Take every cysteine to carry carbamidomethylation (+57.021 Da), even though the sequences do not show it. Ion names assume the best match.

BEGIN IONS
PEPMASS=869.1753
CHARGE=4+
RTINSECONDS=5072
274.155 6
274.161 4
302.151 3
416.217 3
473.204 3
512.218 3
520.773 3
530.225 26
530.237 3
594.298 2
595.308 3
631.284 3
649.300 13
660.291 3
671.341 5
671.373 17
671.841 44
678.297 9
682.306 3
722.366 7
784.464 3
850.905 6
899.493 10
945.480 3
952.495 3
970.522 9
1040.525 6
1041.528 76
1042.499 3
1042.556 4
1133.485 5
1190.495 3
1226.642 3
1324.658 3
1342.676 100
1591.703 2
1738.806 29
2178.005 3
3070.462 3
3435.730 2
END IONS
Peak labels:
m/z 671.373: y7
m/z 784.464: y8 +L
m/z 899.493: y9 +D
m/z 970.522: y10 +A
m/z 1226.642: y13 +GQA
m/z 1133.485: b11
m/z 1190.495: b12 +G
m/z 952.495: y10-18
m/z 1040.525: y22-18^2
Peptide matches: {"SADPQDM[Oxidation]STALGWSTSNVVNVAGQAADLPDAAVAK": 0.60, "anything else": 0.40}
Precursor neutral mass: 3472.672 Da

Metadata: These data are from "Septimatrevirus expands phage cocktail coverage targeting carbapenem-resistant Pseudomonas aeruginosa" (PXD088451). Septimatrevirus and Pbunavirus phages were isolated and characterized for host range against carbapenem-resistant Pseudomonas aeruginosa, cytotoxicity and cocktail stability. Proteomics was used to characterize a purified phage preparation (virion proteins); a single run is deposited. Proteins were proteolysed with trypsin. The mass spectrometer was timsTOF HT.